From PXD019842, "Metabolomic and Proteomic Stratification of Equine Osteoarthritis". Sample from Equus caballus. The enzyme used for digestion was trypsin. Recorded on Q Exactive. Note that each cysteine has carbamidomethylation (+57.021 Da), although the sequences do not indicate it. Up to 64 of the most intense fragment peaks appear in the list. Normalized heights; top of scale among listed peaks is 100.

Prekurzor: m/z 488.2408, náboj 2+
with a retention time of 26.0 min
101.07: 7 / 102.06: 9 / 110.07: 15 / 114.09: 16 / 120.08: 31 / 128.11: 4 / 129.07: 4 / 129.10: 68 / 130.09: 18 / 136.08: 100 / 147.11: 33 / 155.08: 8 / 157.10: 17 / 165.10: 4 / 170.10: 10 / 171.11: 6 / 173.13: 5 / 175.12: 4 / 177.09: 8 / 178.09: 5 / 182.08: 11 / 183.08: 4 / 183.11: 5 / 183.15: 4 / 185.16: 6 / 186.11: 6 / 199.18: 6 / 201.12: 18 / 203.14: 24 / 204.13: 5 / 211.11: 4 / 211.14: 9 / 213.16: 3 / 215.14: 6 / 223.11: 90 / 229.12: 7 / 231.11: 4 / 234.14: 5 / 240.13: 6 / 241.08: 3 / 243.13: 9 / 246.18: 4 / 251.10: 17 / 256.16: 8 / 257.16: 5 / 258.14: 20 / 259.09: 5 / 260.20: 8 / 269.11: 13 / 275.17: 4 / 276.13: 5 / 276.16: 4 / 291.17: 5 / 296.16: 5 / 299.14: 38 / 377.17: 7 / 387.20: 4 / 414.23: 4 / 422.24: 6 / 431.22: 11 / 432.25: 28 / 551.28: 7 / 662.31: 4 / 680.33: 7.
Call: IEAENQSGK (fair)
Observed mass: 974.467 Da
Assigned peaks: 101.07: Q immonium, 102.06: E immonium, 129.10: y1-H2O, 130.09: y1-NH3, 147.11: y1, 204.13: y2, 215.14: a2, 243.13: b2, 291.17: y3, 296.16: b3-H2O, 662.31: y6